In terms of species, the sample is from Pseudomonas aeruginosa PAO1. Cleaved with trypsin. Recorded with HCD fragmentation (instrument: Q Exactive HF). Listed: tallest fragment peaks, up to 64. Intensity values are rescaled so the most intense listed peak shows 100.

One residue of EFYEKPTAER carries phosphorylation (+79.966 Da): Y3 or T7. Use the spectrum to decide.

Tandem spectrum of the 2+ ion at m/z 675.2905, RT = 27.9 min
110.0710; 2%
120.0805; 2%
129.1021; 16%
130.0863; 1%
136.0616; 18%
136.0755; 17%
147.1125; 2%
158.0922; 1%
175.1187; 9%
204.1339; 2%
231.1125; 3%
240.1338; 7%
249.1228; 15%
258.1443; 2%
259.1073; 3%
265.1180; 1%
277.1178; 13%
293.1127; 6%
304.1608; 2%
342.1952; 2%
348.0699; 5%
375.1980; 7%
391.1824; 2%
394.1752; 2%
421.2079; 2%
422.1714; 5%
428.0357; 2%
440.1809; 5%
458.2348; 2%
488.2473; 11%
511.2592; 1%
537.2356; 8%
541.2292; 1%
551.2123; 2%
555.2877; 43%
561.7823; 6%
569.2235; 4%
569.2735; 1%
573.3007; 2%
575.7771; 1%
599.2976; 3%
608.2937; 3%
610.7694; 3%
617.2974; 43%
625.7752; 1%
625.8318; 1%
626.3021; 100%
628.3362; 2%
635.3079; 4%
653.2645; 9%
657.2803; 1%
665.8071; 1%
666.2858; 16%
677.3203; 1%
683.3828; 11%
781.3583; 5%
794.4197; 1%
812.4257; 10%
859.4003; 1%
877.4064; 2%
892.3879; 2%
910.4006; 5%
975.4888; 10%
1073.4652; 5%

Supporting ion data: b3 at 440.1809, y5 at 653.2645 and y6 at 781.3583. Fit: T7, not Y3. The site is T7, that is, EFYEKPT[+79.9663]AER.

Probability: 99%
Ions assigned: prec-H3PO4(2+) = 626.3021; y5-H3PO4 = 555.2877; imm Y = 136.0755; prec-H2O(2+) = 666.2858; a2 = 249.1228; b2 = 277.1178; y8-H3PO4(2+) = 488.2473; y6-H3PO4 = 683.3828; y7-H3PO4 = 812.4257; y8-H3PO4 = 975.4888; y1 = 175.1187; y5 = 653.2645; y8(2+) = 537.2356; int(EK-H2O) = 240.1338; y3 = 375.1980; int(YE) = 293.1127; y9-H3PO4(2+) = 561.7823; y6 = 781.3583; y8 = 1073.4652; b3 = 440.1809; b3-H2O = 422.1714; y7 = 910.4006; b4 = 569.2235; y9(2+) = 610.7694; b2-H2O = 259.1073; y4-H3PO4 = 458.2348; int(EK) = 258.1443; y6(2+) = 391.1824; y6-H3PO4(2+) = 342.1952; int(YEK) = 421.2079; b7-H3PO4 = 877.4064; y7-H2O = 892.3879; imm F = 120.0805; b4-H2O = 551.2123; y2 = 304.1608; y1-NH3 = 158.0922; int(YE-CO) = 265.1180; a4 = 541.2292